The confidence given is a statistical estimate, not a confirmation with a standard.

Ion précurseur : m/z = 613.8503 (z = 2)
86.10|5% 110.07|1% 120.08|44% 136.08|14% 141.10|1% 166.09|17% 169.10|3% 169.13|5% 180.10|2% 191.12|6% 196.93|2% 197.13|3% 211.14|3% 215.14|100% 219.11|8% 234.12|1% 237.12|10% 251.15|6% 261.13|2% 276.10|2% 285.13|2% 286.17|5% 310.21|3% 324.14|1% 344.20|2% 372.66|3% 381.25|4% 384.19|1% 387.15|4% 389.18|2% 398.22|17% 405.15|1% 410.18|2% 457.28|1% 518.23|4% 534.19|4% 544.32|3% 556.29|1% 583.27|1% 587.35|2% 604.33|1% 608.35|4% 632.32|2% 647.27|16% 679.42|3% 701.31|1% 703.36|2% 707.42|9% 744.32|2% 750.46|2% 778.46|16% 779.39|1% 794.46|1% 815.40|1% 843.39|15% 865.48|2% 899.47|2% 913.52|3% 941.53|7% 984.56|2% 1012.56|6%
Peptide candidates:
#1 IHFPLVAYAPV	99%
PTMs: none
Protein match: Tubulin alpha chain (SMACR_08161, A0A8S8ZBB6)
Observed mass: 1225.686 Da
Cleavage: one end was not made by the enzyme
Identified fragments: 215.14 [y2], 286.17 [y3], 251.15 [b2], 398.22 [b3], 608.35 [b5], 707.42 [b6], 778.46 [b7], 941.53 [b8], 1012.56 [b9], 197.13 [y2-H2O], 750.46 [a7], 984.56 [a9], 141.10 [internal AP-CO], 169.10 [internal AP], 211.14 [internal PL], 285.13 [internal HF], 310.21 [internal PLV], 381.25 [internal PLVA], 457.28 [internal FPLV], 544.32 [internal PLVAY], 86.10 [immonium L/I], 110.07 [immonium H], 120.08 [immonium F], 136.08 [immonium Y]

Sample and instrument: Source organism: Sordaria macrospora. Sample details: strain: R19027 (wild type); genotype: wild type; genome: PRJNA391581; material: mycelium; time: 7 days; medium: BMM liquid medium; method: trypsin digestion, pH 8. Protein cleavage by trypsin.